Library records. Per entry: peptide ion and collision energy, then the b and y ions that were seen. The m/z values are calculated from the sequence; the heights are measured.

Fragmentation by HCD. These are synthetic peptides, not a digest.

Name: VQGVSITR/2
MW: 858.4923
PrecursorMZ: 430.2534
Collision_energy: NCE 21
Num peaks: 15
175.119 1 y1
228.134 43 b2
238.645 1 y4 2+
276.167 3 y2
285.156 6 b3
288.179 1 y5 2+
380.719 16 y7 2+
384.224 4 b4
389.251 2 y3
471.256 1 b5
476.283 16 y4
575.351 4 y5
584.340 1 b6
632.373 100 y6
760.431 6 y7

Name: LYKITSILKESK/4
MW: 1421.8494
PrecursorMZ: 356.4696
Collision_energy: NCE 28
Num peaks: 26
147.113 20 y1
234.145 64 y2
246.145 7 y4 2+
277.155 4 b2
302.687 22 y5 2+
340.210 2 y9 3+
353.710 2 b6 2+
359.229 12 y6 2+
363.187 43 y3
382.908 14 y10 3+
397.245 8 b10 3+
402.745 27 y7 2+
405.250 15 b3
437.262 54 y11 3+
453.269 51 y8 2+
491.282 82 y4
509.811 70 y9 2+
518.334 5 b4
573.858 41 y10 2+
604.366 100 y5
706.413 25 b6
717.451 27 y6
804.483 65 y7
819.497 6 b7
905.530 70 y8
1018.614 10 y9

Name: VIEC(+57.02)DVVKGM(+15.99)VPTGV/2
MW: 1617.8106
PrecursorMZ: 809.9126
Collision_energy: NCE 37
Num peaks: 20
118.086 4 y1
175.108 9 y2
213.160 53 b2
276.155 28 y3
342.202 12 b3
373.208 100 y4
472.277 8 y5
502.233 5 b4
574.278 1 b10 2+
617.260 24 b5
716.328 19 b6
804.428 13 y8
815.397 7 b7
903.497 7 y9
943.492 3 b8
1000.513 11 b9
1002.565 2 y10
1117.592 1 y11
1147.549 12 b10
1246.617 3 b11

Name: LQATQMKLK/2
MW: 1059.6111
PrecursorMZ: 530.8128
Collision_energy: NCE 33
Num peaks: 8
147.113 100 y1
242.150 33 b2
260.197 12 y2
313.187 10 b3
388.292 12 y3
748.439 20 y6
819.476 86 y7
947.534 14 y8

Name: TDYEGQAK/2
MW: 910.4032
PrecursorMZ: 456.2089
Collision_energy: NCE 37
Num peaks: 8
147.113 23 y1
217.082 66 b2
218.150 51 y2
346.208 11 y3
403.230 100 y4
532.273 66 y5
695.336 70 y6
810.363 27 y7

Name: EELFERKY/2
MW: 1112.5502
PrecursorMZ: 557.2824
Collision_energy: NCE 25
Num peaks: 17
182.081 16 y1
259.092 100 b2
310.176 11 y2
371.698 17 y5 2+
372.177 26 b3
428.240 96 y6 2+
466.277 47 y3
466.745 36 b7 2+
492.761 43 y7 2+
519.245 4 b4
595.320 57 y4
648.288 4 b5
742.388 91 y5
804.389 6 b6
855.472 68 y6
932.484 9 b7
984.515 3 y7

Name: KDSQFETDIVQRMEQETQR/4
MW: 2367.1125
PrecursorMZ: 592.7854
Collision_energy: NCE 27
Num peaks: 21
175.119 21 y1
368.169 4 b6 2+
404.225 5 y3
418.693 5 b7 2+
435.551 5 y10 3+
459.220 13 b4
473.245 5 y11 3+
533.268 5 y4
539.259 9 y8 2+
545.270 9 y13 3+
588.284 25 y14 3+
603.288 67 y9 2+
606.288 21 b5
652.822 100 y10 2+
661.326 8 y5
709.364 39 y11 2+
735.331 14 b6
766.878 37 y12 2+
817.402 44 y13 2+
951.405 22 b8
1064.490 7 b9